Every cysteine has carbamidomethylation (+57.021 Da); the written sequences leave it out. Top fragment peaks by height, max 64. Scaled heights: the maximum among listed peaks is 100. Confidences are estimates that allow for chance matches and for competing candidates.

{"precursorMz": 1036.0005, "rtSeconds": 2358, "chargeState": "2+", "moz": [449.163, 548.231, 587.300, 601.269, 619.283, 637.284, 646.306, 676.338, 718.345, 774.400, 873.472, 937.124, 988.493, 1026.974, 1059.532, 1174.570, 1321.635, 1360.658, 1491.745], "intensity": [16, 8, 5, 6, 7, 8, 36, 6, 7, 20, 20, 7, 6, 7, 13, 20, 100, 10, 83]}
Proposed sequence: YDSTLGIFDADVKPSGDSAL
P(correct): 0.90
Modifications: none; Calculated mass: 2069.9793 Da; Precursor mass error: +3.4 ppm; Bond coverage: 9 of 19; Measured neutral mass: 2069.986 Da; Order not fixed by the main ion series: Y1-L5, P14-L20
Marked peaks: 449.163 = b4-H2O, 619.283 = b6-H2O, 637.284 = b6, 646.306 = y7, 774.400 = y8, 873.472 = y9, 988.493 = y10, 1059.532 = y11, 1174.570 = y12, 1321.635 = y13, 1491.745 = y15

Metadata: Sample from Arabidopsis thaliana. Recorded for this sample: material: rosette leaf, StrepTactin affinity eluate. Digestion protease: trypsin. The measurements were made on Q Exactive.